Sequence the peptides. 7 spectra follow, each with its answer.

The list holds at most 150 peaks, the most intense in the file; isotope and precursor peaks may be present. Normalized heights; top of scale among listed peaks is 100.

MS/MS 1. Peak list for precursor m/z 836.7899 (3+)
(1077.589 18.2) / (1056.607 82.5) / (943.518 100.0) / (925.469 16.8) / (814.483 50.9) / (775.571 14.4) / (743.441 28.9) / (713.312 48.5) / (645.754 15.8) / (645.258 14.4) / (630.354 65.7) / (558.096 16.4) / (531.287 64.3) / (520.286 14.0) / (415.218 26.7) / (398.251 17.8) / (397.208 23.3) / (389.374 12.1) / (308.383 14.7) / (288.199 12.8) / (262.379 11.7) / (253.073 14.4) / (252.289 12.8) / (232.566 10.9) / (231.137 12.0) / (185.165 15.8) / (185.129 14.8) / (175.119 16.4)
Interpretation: ISLDVPGSVADADLVIEAIVENLR (90%)
Modified residues: none; Monoisotopic mass: 2507.3483 Da; Protein's organism: Nematostella vectensis; Neutral mass: 2507.348 Da; Stretches of unproven order: I1-V15, E21-N22
Assignments: 175.119 -> y1, 288.199 -> y2, 531.287 -> y4, 630.354 -> y5, 743.441 -> y6, 814.483 -> y7, 943.518 -> y8, 1056.607 -> y9, 520.286 -> y9-NH3^2, 185.129 -> internal AI, 415.218 -> internal SLDV

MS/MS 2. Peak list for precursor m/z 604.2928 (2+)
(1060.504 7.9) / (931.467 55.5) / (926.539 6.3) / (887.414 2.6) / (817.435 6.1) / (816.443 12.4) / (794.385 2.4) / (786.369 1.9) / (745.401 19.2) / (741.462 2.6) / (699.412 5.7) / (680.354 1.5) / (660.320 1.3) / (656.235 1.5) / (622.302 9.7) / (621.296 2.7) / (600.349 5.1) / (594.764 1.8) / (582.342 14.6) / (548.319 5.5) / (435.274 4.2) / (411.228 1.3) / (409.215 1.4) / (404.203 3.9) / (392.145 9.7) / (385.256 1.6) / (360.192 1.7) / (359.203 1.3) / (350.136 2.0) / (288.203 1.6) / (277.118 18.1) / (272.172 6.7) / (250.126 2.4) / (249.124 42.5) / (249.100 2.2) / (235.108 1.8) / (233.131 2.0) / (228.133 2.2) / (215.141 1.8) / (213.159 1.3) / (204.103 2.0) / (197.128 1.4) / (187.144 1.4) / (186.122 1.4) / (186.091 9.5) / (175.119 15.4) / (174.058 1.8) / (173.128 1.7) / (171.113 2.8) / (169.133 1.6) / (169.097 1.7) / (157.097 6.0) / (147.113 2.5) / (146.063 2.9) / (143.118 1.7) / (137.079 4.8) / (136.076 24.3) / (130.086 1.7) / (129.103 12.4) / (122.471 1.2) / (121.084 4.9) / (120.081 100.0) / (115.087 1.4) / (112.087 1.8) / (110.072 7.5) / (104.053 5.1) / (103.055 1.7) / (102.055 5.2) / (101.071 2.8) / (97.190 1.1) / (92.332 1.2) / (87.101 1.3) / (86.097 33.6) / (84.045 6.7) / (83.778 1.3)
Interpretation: FEDGPNSKWK (90%)
Modified residues: none; Monoisotopic mass: 1206.5669 Da; Protein's organism: Nematostella vectensis; Neutral mass: 1206.571 Da; Stretches of unproven order: G4-N6, S7-W9
Assignments: 147.113 -> y1, 548.319 -> y4, 816.443 -> y7, 931.467 -> y8, 1060.504 -> y9, 277.118 -> b2, 392.145 -> b3, 129.103 -> y1-H2O, 130.086 -> y1-NH3, 249.124 -> a2, 84.045 -> Imm-E-H2O, 102.055 -> Imm-E, 120.081 -> Imm-F, 121.084 -> Imm-F+i, 250.126 -> a2+i

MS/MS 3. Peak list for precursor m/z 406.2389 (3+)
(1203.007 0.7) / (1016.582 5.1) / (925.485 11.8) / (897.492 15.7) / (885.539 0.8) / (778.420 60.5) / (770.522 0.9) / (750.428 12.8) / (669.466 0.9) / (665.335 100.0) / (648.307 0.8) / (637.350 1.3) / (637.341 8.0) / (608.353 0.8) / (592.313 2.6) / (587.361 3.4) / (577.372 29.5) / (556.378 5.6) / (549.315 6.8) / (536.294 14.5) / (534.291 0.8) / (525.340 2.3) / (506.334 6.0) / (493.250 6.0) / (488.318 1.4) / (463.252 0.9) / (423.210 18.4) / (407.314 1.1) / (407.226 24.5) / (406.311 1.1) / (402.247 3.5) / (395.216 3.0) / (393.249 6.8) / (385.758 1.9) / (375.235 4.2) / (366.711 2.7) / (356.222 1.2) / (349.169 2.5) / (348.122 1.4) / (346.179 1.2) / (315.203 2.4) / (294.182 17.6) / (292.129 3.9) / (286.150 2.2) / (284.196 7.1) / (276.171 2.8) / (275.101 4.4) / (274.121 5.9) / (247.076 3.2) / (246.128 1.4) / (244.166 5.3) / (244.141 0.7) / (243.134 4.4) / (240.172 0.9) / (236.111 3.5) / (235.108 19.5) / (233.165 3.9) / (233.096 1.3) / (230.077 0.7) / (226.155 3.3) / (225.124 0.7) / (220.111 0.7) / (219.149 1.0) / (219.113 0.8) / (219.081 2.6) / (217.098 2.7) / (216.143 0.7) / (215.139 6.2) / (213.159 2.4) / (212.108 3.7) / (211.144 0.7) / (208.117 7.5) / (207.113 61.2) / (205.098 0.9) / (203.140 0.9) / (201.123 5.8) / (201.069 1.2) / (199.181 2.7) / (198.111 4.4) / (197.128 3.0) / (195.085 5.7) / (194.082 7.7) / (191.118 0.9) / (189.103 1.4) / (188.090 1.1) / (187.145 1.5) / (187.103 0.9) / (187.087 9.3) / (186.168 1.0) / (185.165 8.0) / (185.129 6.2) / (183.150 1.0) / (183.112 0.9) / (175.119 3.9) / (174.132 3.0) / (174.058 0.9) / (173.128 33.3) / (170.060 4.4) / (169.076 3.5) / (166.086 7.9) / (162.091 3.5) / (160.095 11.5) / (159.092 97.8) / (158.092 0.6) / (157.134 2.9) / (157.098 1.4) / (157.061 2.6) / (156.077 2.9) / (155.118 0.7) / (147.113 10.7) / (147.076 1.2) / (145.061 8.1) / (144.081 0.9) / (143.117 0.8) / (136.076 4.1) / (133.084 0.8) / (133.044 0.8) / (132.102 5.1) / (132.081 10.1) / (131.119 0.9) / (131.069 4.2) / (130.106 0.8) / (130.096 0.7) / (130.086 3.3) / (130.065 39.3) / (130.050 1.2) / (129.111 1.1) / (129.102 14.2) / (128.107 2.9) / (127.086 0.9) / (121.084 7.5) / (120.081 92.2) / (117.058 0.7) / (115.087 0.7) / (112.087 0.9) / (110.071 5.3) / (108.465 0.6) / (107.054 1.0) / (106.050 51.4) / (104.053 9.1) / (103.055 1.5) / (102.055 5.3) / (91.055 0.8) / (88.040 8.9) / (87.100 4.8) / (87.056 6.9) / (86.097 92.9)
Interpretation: SIMDTILKAPK (95%)
Modified residues: none; Monoisotopic mass: 1215.6897 Da; Protein's organism: Nematostella vectensis; Neutral mass: 1215.695 Da; Stretches of unproven order: S1-I2, L7-K8
Assignments: 147.113 -> y1, 244.166 -> y2, 315.203 -> y3, 556.378 -> y5, 669.466 -> y6, 385.758 -> y7^2, 885.539 -> y8, 1016.582 -> y9, 201.123 -> b2, 129.102 -> y1-H2O, 130.086 -> y1-NH3, 226.155 -> y2-H2O, 183.112 -> b2-H2O, 173.128 -> a2, 86.097 -> Imm-L/I, 88.040 -> Imm-D, 104.053 -> Imm-M, 87.100 -> Imm-L/I+i, 174.132 -> a2+i

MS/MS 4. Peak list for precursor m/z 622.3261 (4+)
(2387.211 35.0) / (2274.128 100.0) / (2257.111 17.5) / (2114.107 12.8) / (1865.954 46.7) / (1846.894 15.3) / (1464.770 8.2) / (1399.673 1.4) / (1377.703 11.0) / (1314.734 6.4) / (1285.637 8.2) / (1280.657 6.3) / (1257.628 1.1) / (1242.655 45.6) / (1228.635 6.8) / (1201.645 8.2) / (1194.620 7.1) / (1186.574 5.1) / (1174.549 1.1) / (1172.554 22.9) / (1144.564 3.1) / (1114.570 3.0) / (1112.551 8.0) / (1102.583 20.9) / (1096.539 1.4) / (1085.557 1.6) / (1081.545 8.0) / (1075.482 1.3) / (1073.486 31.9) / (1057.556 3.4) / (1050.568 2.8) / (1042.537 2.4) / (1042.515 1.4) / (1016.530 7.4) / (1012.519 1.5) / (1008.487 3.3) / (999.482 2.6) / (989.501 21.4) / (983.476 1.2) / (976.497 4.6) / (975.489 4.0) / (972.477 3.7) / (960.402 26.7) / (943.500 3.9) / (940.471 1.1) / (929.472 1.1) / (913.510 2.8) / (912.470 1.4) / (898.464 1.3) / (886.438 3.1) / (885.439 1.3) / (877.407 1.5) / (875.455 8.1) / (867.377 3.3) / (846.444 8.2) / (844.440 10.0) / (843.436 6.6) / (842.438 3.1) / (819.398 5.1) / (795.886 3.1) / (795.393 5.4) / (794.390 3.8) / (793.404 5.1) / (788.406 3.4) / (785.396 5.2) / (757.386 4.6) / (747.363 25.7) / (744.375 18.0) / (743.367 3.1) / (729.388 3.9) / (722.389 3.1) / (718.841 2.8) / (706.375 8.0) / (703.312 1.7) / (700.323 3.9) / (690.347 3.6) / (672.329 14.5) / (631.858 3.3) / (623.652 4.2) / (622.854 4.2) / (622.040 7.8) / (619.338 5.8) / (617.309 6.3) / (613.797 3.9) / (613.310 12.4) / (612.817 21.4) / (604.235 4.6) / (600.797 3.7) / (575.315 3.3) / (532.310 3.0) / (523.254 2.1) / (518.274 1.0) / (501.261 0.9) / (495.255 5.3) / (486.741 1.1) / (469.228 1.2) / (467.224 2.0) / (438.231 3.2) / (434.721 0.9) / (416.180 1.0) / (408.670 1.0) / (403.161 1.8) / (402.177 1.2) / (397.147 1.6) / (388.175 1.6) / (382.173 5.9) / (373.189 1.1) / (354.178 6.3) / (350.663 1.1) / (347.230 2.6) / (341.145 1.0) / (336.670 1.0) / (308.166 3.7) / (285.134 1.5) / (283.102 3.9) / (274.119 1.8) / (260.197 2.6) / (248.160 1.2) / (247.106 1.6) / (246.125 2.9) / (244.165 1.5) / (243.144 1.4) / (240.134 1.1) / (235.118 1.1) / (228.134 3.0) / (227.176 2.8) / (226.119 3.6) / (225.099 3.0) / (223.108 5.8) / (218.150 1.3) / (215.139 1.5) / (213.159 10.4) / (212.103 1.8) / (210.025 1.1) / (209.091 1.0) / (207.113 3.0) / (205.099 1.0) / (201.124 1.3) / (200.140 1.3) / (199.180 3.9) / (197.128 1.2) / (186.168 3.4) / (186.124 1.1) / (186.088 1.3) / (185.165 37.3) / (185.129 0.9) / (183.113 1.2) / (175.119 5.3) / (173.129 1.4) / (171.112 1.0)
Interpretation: VLC[Carbamidomethyl]ARPNTMELVINKGDNNSIK (99%)
Modified residues: carbamidomethylation on C3; Monoisotopic mass: 2485.2781 Da; Protein's organism: Nematostella vectensis; Neutral mass: 2485.275 Da; Stretches of unproven order: A4-T8, I21-K22
Assignments: 260.197 -> y2, 347.230 -> y3, 575.315 -> y5, 690.347 -> y6, 747.363 -> y7, 875.455 -> y8, 438.231 -> y8^2, 989.501 -> y9, 495.255 -> y9^2, 1102.583 -> y10, 1201.645 -> y11, 1314.734 -> y12, 722.389 -> y13^2, 2114.107 -> y19, 1057.556 -> y19^2, 2274.128 -> y20, 2387.211 -> y21, 213.159 -> b2, 373.189 -> b3, 912.470 -> b8, 1172.554 -> b10, 1285.637 -> b11, 672.329 -> y6-H2O, 336.670 -> y6-H2O^2, 972.477 -> y9-NH3, 486.741 -> y9-NH3^2, 1085.557 -> y10-NH3, 2257.111 -> y20-NH3, 793.404 -> b7-H2O, 794.390 -> b7-NH3, 185.165 -> a2, 1144.564 -> a10, 173.129 -> internal SI-CO, 183.113 -> internal SI-H2O, 186.124 -> internal KG, 200.140 -> internal IN-CO, 201.124 -> internal SI, 212.103 -> internal PN, 228.134 -> internal IN, 243.144 -> internal NK, 246.125 -> internal LC[Carbamidomethyl]-CO, 274.119 -> internal LC[Carbamidomethyl], 388.175 -> internal C[Carbamidomethyl]AR, 501.261 -> internal LC[Carbamidomethyl]AR, 186.168 -> a2+i

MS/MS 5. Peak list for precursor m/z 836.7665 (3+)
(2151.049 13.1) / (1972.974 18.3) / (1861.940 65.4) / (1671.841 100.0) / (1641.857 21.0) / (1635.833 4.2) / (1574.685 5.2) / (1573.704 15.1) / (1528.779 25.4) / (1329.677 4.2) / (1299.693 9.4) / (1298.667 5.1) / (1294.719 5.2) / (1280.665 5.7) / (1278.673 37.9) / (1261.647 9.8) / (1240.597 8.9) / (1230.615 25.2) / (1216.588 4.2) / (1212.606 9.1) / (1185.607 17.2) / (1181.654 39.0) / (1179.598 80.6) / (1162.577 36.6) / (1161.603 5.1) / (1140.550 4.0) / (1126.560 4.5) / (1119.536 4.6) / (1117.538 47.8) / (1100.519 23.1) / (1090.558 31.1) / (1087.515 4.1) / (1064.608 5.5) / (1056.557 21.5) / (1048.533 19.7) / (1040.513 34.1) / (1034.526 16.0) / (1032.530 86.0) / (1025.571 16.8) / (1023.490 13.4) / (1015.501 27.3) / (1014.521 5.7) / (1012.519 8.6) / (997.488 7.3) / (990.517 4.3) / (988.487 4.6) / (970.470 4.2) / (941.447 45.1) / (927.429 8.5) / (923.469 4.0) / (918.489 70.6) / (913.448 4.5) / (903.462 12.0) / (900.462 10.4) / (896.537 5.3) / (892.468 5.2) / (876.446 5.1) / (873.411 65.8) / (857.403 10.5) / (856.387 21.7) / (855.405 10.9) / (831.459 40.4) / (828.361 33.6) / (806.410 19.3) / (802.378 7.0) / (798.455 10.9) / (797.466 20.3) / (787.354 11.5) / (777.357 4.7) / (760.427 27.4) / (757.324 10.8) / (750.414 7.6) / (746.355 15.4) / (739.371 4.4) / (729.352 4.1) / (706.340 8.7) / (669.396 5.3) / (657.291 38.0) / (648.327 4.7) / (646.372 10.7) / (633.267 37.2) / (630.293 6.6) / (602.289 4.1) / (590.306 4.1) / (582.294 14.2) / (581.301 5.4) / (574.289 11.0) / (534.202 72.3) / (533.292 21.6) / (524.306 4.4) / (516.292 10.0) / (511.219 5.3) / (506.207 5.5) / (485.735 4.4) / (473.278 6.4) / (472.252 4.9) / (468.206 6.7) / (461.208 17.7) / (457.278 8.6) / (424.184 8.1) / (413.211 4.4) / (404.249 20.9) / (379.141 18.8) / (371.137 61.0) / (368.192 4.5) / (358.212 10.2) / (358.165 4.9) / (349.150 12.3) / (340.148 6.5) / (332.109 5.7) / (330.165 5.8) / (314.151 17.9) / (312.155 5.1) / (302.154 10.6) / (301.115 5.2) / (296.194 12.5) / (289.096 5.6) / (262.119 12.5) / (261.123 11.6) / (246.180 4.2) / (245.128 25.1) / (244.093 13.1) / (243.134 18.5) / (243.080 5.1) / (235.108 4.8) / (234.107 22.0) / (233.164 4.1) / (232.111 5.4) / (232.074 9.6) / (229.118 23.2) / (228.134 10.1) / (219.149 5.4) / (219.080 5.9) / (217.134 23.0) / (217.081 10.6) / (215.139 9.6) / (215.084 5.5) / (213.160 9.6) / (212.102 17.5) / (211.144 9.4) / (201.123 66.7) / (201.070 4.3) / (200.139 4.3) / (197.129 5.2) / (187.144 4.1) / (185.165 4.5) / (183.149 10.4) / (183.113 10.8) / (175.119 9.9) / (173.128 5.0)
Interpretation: MSLELGGNAPFIVFNSANIESAVK (99%)
Modified residues: none; Monoisotopic mass: 2507.2730 Da; Protein's organism: Nematostella vectensis; Neutral mass: 2507.278 Da; Stretches of unproven order: M1-S2, L3-E4, G6-N8, S21-A22, V23-K24
Assignments: 246.180 -> y2, 404.249 -> y4, 533.292 -> y5, 646.372 -> y6, 760.427 -> y7, 831.459 -> y8, 918.489 -> y9, 1032.530 -> y10, 1179.598 -> y11, 590.306 -> y11^2, 1278.673 -> y12, 219.080 -> b2, 461.208 -> b4, 574.289 -> b5, 802.378 -> b8, 873.411 -> b9, 970.470 -> b10, 1117.538 -> b11, 1230.615 -> b12, 1329.677 -> b13, 1014.521 -> y10-H2O, 1015.501 -> y10-NH3, 1161.603 -> y11-H2O, 1162.577 -> y11-NH3, 581.301 -> y11-H2O^2, 1261.647 -> y12-NH3, 201.070 -> b2-H2O, 314.151 -> b3-H2O, 855.405 -> b9-H2O, 856.387 -> b9-NH3, 1100.519 -> b11-NH3, 1212.606 -> b12-H2O, 228.134 -> internal LGG, 312.155 -> internal SLE-H2O, 330.165 -> internal SLE, 349.150 -> internal FNS, 358.212 -> internal PFI, 457.278 -> internal PFIV

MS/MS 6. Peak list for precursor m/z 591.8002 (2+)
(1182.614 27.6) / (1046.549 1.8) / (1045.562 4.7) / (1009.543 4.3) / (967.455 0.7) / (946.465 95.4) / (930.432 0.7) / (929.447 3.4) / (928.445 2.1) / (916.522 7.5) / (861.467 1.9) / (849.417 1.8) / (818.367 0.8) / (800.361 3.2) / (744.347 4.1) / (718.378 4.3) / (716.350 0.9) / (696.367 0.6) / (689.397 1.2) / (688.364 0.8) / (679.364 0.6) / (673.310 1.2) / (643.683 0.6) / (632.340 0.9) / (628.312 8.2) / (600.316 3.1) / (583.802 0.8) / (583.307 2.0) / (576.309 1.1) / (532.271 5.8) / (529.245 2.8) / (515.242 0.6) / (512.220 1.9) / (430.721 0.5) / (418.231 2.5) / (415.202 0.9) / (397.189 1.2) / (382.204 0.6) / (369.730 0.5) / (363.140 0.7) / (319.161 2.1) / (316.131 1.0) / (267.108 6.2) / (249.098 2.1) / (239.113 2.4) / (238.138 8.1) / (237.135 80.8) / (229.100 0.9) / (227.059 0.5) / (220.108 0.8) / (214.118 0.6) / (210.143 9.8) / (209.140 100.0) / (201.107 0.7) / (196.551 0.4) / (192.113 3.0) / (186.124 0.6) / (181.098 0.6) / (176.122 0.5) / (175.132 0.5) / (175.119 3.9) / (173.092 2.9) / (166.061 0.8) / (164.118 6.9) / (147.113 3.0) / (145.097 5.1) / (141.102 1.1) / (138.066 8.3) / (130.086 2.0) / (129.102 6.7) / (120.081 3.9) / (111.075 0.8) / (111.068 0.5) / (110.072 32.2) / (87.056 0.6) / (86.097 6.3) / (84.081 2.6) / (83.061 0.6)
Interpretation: HVPMSVNVGDK (99%)
Modified residues: none; Monoisotopic mass: 1181.5863 Da; Protein's organism: Nematostella vectensis; Neutral mass: 1181.586 Da; Stretches of unproven order: H1-V2, S5-V6, G9-D10
Assignments: 147.113 -> y1, 319.161 -> y3, 418.231 -> y4, 532.271 -> y5, 718.378 -> y7, 849.417 -> y8, 946.465 -> y9, 237.135 -> b2, 129.102 -> y1-H2O, 130.086 -> y1-NH3, 515.242 -> y5-NH3, 928.445 -> y9-H2O, 929.447 -> y9-NH3, 209.140 -> a2, 186.124 -> internal VN-CO, 201.107 -> internal PM-CO, 214.118 -> internal VN, 229.100 -> internal PM, 316.131 -> internal PMS, 415.202 -> internal VPMS, 529.245 -> internal PMSVN, 628.312 -> internal PMSVNV, 84.081 -> Imm-K-NH3, 87.056 -> Imm-N, 110.072 -> Imm-H, 111.075 -> Imm-H+i, 210.143 -> a2+i, 238.138 -> b2+i

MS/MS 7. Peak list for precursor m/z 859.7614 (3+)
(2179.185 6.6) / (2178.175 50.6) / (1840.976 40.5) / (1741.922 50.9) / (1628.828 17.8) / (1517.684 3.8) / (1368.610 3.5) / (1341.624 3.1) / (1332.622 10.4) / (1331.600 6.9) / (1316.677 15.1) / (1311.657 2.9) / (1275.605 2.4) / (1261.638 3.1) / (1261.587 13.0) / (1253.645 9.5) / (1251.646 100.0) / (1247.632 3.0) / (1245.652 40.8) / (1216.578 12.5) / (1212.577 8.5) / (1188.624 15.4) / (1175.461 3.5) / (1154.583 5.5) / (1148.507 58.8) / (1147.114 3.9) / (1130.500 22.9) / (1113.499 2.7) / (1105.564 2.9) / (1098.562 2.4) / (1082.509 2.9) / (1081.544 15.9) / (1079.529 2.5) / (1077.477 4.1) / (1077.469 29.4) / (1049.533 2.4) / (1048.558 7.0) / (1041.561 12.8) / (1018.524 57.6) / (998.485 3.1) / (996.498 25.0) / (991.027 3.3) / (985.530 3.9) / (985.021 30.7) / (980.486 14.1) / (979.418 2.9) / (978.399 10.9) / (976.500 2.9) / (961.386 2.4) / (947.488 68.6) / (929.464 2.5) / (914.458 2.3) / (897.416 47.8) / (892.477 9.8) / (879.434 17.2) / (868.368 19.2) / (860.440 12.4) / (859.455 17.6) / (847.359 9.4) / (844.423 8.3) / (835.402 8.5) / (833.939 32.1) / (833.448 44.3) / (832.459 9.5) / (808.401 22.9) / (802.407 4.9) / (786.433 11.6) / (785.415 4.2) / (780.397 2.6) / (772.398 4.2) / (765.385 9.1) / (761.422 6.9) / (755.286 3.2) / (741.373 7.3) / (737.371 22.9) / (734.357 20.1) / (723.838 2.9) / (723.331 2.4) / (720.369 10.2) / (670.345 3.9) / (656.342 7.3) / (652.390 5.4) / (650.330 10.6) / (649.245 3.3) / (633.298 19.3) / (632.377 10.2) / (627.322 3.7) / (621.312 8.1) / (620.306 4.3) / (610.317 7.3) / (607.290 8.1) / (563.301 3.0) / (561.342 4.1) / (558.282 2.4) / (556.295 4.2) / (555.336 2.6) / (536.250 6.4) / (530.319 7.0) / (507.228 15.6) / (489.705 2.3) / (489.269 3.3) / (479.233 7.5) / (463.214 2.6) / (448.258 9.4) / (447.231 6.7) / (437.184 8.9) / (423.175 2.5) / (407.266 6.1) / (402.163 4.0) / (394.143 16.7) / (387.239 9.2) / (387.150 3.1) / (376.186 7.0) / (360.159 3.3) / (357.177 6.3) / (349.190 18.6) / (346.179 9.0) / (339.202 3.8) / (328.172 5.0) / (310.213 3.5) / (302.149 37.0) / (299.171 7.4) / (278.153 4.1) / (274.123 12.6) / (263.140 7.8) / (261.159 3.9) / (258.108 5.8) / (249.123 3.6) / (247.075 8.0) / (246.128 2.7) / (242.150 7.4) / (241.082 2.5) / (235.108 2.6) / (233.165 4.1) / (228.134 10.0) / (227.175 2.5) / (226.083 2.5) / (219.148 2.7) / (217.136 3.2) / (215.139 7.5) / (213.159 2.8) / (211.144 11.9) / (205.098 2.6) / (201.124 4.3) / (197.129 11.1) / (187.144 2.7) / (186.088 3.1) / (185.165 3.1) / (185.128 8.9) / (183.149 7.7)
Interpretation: MTSLNGNEMVAIAGGLADAEALVAMK (95%)
Modified residues: none; Monoisotopic mass: 2576.2648 Da; Protein's organism: Nematostella vectensis; Neutral mass: 2576.262 Da; Stretches of unproven order: M1-E8, G15-L16, M25-K26
Assignments: 278.153 -> y2, 349.190 -> y3, 448.258 -> y4, 561.342 -> y5, 632.377 -> y6, 761.422 -> y7, 832.459 -> y8, 947.488 -> y9, 1018.524 -> y10, 1188.624 -> y12, 1245.652 -> y13, 1316.677 -> y14, 847.359 -> b8, 978.399 -> b9, 1077.469 -> b10, 1148.507 -> b11, 1261.587 -> b12, 1332.622 -> b13, 650.330 -> y14-NH3^2, 1130.500 -> b11-H2O, 205.098 -> a2, 186.088 -> internal AGG, 228.134 -> internal GGL, 242.150 -> internal IAG, 258.108 -> internal ADA, 299.171 -> internal IAGG, 357.177 -> internal GLAD, 360.159 -> internal EMV, 387.150 -> internal ADAE

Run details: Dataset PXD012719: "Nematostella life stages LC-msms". Species: Nematostella vectensis. enzyme=trypsin. Acquisition was done on Q Exactive. Note that fragments of known charge are reported as if singly charged.